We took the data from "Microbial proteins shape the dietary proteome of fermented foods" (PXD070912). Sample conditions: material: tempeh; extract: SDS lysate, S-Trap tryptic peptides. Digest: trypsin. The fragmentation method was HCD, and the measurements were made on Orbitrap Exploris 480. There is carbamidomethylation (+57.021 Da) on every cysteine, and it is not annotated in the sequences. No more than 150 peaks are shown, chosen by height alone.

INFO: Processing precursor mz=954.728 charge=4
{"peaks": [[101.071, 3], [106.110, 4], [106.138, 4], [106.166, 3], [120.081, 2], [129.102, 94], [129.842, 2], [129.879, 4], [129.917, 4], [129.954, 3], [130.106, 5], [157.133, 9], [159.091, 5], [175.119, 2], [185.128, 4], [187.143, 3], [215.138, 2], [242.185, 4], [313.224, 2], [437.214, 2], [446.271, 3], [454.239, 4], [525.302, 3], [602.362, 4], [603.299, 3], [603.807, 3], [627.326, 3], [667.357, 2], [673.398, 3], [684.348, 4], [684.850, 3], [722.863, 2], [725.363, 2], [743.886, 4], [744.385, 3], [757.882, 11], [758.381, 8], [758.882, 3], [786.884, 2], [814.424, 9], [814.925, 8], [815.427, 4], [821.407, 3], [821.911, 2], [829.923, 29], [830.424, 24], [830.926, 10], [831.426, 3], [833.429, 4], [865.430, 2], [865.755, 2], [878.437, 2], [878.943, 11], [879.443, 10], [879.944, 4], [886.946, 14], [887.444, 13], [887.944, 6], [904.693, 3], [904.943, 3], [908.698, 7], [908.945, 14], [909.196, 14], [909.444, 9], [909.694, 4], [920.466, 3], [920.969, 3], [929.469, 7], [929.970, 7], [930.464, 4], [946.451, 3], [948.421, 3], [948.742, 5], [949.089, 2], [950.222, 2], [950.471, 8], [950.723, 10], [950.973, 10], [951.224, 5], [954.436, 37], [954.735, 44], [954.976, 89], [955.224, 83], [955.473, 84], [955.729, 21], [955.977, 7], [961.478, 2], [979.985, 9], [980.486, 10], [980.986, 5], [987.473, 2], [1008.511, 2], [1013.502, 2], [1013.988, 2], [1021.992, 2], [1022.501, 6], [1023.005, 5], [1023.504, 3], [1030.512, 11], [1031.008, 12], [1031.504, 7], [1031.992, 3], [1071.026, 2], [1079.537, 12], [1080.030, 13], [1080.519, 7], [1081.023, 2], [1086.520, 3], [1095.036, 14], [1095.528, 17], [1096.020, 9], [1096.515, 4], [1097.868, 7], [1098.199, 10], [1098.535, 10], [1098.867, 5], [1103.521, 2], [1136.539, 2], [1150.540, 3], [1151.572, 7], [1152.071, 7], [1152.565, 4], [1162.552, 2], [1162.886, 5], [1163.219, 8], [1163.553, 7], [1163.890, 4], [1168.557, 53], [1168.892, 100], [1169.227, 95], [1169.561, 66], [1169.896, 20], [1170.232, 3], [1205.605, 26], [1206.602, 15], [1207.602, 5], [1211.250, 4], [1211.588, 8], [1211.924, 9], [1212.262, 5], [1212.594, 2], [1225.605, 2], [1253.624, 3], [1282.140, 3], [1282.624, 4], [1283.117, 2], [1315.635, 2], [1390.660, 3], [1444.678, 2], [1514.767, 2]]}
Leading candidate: ALKPDNRIESEGGFIETWNPNNKPFQCAGVALSR, 0.99
Intensity explained: 60%
Cleavages seen: 19 of 33
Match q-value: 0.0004
Precursor neutral mass: 3814.883 Da
Assignments: 101.07 = Q immonium | 120.08 = F immonium | 157.13 = a2 | 159.09 = W immonium | 175.12 = y1 | 185.13 = b2 | 242.19 = internal-LK | 313.22 = b3 | 446.27 = y4 | 454.24 = internal-PNNK | 525.30 = b5 | 602.36 = y6 | 603.30 = y11^2 | 603.81 = y11^2 iso1 | 627.33 = b11^2 | 667.36 = y12^2 | 673.40 = y7 | 684.35 = b13^2 | 684.85 = b13^2 iso1 | 757.88 = b14^2 | 758.38 = b14^2 iso1 | 758.88 = b14^2 iso2 | 814.42 = b15^2 | 814.93 = b15^2 iso1 | 815.43 = b15^2 iso2 | 821.41 = y15-NH3^2 | 821.91 = y15-NH3^2 iso1 | 829.92 = y15^2 | 830.42 = y15^2 iso1 | 830.93 = y15^2 iso2 | 831.43 = y15^2 iso3 | 833.43 = y8 | 878.44 = y16-NH3^2 | 878.94 = b16^2 | 879.44 = b16^2 iso1 | 879.94 = b16^2 iso2 | 886.95 = y16^2 | 887.44 = y16^2 iso1 | 887.94 = y16^2 iso2 | 908.70 = y32^4 | 908.95 = y32^4 iso1 | 909.20 = y32^4 iso2 | 909.44 = y32^4 iso3 | 920.47 = b17-H2O^2 | 920.97 = b17-H2O^2 iso1 | 929.47 = b17^2 | 929.97 = b17^2 iso1 | 930.46 = b17^2 iso2 | 950.22 = p-H2O^4 | 950.47 = p-NH3^4 | 950.72 = p-NH3^4 iso1 | 950.97 = p-NH3^4 iso2 | 951.22 = p-NH3^4 iso3 | 961.48 = y9 | 979.99 = y17^2 | 980.49 = y17^2 iso1 | 980.99 = y17^2 iso2 | 1013.50 = b18-H2O^2 | 1013.99 = b18-NH3^2 | 1021.99 = y18-NH3^2 | 1022.50 = b18^2 | 1023.01 = b18^2 iso1 | 1023.50 = b18^2 iso2 | 1030.51 = y18^2 | 1031.01 = y18^2 iso1 | 1031.50 = y18^2 iso2 | 1079.54 = b19^2 | 1080.03 = b19^2 iso1 | 1086.52 = y19-NH3^2 | 1095.04 = y19^2 | 1095.53 = y19^2 iso1 | 1096.02 = y19^2 iso2 | 1096.52 = y19^2 iso3 | 1097.87 = y29^3 | 1098.20 = y29^3 iso1 | 1098.54 = y29^3 iso2 | 1098.87 = y29^3 iso3 | 1151.57 = y20^2 | 1152.07 = y20^2 iso1 | 1152.57 = y20^2 iso2 | 1168.56 = y31^3 | 1168.89 = y31^3 iso1 | 1169.23 = y31^3 iso2 | 1169.56 = y31^3 iso3 | 1205.61 = y11 | 1206.60 = y11 iso1 | 1207.60 = y11 iso2 | 1211.25 = y32^3 | 1211.59 = y32^3 iso1 | 1211.92 = y32^3 iso2 | 1212.26 = y32^3 iso3 | 1282.14 = y23^2 | 1514.77 = b14